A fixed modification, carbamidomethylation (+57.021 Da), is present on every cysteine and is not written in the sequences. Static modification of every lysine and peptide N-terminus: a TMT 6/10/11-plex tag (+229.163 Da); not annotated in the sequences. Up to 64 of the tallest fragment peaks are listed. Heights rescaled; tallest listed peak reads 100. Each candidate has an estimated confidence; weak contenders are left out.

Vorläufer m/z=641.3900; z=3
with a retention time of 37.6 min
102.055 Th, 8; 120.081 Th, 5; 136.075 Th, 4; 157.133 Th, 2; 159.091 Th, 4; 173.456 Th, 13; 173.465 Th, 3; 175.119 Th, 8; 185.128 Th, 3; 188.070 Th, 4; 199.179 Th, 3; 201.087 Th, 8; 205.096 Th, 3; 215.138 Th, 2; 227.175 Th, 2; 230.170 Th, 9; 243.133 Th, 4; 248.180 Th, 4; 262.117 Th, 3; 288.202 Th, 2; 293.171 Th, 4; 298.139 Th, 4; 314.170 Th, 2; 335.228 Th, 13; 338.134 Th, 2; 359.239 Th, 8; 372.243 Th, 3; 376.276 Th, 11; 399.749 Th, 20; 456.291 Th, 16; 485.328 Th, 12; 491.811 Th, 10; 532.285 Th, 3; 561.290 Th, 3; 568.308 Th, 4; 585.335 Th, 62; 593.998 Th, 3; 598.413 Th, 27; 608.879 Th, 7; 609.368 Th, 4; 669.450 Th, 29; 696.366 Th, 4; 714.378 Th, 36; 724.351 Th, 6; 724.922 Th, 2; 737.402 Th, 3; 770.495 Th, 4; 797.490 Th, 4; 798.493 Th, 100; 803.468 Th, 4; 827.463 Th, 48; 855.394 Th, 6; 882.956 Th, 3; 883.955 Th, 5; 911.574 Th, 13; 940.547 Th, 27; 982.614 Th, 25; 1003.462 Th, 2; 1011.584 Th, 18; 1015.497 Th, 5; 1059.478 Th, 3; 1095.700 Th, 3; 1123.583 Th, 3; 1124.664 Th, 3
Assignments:
ion	m/z
y1 +R	175.119
y2 +L	288.202
y3 +A	359.239
y5 +PE	585.335
y5 2+	293.171
y6 +E	714.378
y7 +L	827.463
y8 +L	940.547
y9 +A	1011.584
y10 +L	1124.664
b2 +AA	372.243
b3 +L	485.328
b4 +L	598.413
b5 +A	669.450
b6 +E	798.493
b7 +L	911.574
b8 +A	982.614
b9 +L	1095.700
y5-NH3	568.308
y6-H2O	696.366
a6	770.495
AL-CO internal	157.133
AL internal	185.128
LL-CO internal	199.179
AE internal	201.087
EL-CO internal	215.138
LL internal	227.175
EL internal	243.133
PEA internal	298.139
LAE internal	314.170
E immonium	102.055
whole tag	230.170
Suggested sequence: AALLAELALLEPEALR
Certainty: almost certain, 99%
Other contenders: none in contention
Modified residues: only the fixed ones; Chemical formula: C85[13C]4H153N20[15N]O25; Calculated monoisotopic mass: 1921.1451 Da; Bonds covered: 13 of 15; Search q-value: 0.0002; Protein's organism: Homo sapiens; Precursor neutral mass: 1921.148 Da

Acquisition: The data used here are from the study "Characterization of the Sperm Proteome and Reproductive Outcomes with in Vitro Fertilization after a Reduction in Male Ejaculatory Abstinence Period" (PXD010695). Origin (species): Homo sapiens. Experimental condition: material: sperm from semen; clinical group: normal. Digest: trypsin. MS instrument: Orbitrap Fusion | fragmentation: HCD.